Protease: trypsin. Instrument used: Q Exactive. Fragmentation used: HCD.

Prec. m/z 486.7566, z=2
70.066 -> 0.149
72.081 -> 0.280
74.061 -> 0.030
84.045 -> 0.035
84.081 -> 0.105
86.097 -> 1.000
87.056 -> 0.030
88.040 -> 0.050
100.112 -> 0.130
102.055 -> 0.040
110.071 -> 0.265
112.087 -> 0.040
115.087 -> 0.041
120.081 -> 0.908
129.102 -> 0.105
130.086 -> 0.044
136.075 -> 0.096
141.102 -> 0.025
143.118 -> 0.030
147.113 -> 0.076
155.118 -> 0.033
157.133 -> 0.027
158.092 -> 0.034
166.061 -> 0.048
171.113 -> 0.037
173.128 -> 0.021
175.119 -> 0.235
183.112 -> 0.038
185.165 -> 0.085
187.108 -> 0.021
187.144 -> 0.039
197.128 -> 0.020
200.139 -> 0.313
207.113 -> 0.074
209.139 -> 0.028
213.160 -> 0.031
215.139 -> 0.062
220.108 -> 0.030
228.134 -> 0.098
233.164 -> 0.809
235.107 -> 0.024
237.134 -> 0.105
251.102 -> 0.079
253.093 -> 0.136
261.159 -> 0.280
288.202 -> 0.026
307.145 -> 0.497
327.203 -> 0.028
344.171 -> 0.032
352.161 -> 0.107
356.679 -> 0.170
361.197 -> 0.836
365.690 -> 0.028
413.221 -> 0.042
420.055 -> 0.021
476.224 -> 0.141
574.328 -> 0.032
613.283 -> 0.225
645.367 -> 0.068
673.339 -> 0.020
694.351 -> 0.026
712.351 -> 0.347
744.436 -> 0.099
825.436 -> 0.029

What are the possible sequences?
1. FIVHDWR (firm)

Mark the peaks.
imm. V at 72.081, imm. L/I at 86.097, imm. D at 88.040, imm. H at 110.071, imm. R-NH3 at 112.087, imm. F at 120.081, y1-NH3 at 158.092, y1 at 175.119, internal-IV-CO at 185.165, internal-VH-CO at 209.139, internal-IV at 213.160, a2 at 233.164, internal-VH at 237.134, internal-HD at 253.093, b2 at 261.159, y4 2+ at 307.145, y2-NH3 at 344.171, internal-VHD at 352.161, y5 2+ at 356.679, y2 at 361.197, y6 2+ at 413.221, y3 at 476.224, y4 at 613.283, y5 at 712.351, y6 at 825.436
Further peaks fit a co-eluting peptide: NIVAAGLASR, charge 2, m/z 486.29; its peaks: b2 at 228.134, b3 at 327.203, y6 at 574.328, y7 at 645.367, y8 at 744.436